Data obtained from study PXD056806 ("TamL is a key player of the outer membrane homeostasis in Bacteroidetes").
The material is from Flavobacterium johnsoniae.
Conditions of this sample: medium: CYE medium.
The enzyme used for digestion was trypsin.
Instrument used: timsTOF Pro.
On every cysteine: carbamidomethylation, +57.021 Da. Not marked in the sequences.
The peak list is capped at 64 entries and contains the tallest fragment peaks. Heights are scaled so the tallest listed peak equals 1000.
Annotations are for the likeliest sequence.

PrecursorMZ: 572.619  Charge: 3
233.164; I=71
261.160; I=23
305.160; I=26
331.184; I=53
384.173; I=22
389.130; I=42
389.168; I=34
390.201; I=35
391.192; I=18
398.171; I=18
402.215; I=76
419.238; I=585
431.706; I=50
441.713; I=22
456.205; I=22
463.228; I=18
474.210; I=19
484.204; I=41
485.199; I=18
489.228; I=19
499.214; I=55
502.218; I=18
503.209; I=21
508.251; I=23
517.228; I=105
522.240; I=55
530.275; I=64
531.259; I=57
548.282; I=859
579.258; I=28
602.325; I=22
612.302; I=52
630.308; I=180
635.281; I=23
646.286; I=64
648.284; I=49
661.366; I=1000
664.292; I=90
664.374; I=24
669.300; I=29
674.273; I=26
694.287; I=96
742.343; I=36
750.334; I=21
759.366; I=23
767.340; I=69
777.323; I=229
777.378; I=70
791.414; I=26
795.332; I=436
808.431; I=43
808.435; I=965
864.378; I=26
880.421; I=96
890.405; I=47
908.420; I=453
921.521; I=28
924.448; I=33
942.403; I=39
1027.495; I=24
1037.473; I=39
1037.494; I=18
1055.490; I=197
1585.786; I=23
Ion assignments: 419.238 -> y3 +PFR; 548.282 -> y4 +E; 661.366 -> y5 +I; 331.184 -> y5^2; 808.435 -> y6 +F; 921.521 -> y7 +I; 522.240 -> b4; 579.258 -> b5 +G; 694.287 -> b6 +D; 795.332 -> b7 +T; 398.171 -> b7^2; 908.420 -> b8 +I; 1055.490 -> b9 +F; 305.160 -> y2-NH3; 402.215 -> y3-NH3; 530.275 -> y4-H2O; 531.259 -> y4-NH3; 791.414 -> y6-NH3; 777.323 -> b7-H2O; 389.168 -> b7-H2O^2; 890.405 -> b8-H2O; 1037.473 -> b9-H2O; 767.340 -> a7; 880.421 -> a8; 1027.495 -> a9; 233.164 -> internal IF-CO; 261.160 -> internal IF; 389.130 -> internal DGDT; 390.201 -> internal FIE
Assignment: MFKDGDTIFIEPFR (confidence 0.99)
Chemical formula: C80H118N18O22S
Monoisotopic mass: 1714.8389 Da
Intensity explained: 81%
Bond coverage: 8 of 13
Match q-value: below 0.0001
Measured neutral mass: 1714.835 Da